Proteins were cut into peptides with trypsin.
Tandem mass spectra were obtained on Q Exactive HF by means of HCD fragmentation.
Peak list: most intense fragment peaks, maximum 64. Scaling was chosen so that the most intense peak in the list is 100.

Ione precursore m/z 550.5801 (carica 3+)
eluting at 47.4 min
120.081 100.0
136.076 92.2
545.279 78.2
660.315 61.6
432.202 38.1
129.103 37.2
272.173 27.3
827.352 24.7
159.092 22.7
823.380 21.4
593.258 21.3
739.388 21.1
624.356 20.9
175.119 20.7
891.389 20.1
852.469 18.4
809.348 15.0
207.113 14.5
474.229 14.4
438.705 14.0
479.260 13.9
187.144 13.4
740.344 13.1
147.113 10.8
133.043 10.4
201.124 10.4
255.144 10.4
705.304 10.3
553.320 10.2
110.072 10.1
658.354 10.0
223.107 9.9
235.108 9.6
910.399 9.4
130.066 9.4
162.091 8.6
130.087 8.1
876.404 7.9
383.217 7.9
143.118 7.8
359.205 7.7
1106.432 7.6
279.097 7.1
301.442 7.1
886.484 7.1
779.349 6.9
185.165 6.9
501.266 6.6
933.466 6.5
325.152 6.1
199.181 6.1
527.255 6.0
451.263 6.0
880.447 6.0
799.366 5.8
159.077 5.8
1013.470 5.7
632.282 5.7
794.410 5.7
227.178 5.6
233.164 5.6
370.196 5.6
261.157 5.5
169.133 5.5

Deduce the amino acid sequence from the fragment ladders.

Precursor m/z 550.5801, charge 3+, neutral mass 1648.718 Da.

Beginning at water plus a proton (19.018), read the y ions from the C-terminus:
y1 175.119: +156.101 = R
y2 272.173: +97.054 = P
y3 432.202: +160.029 = C(+57.02)
y4 545.279: +113.077 = L/I
y5 660.315: +115.036 = D
y6 823.380: +163.065 = Y
y7 910.399: +87.019 = S
What remains between the final y ion and the whole peptide (MH+)? 739.33 = an unresolved gap

b ladder as read from the N-terminus, with a proton (1.007) as the base:
b(n) 593.258: +592.251 = an unresolved gap
b(n) 827.352: +234.094 = possibly A + Y, or F + S, or H + P

The complement of y 910.399 lies 147.08 from b 593.258: F

What the steps support is <592.251>FSYDLC(+57.02)PR; they leave the rest open. I and L are not distinguished.

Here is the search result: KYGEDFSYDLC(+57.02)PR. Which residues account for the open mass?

- KYGED: calculated 592.249, observed 592.251
The peptide's calculated mass is 1648.719 Da.

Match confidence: high, 99%
Fragment annotation: imm(F) (120.081), imm(C(cam)) (133.043), imm(Y) (136.076), y1 (175.119), internal FS-CO (207.113), internal FS (235.108), y2-NH3 (255.144), y2 (272.173), internal YD (279.097), y3 (432.202), y4 (545.279), b5 (593.258), y5 (660.315), a7 (799.366), b7-H2O (809.348), y6 (823.380), b7 (827.352), y7 (910.399)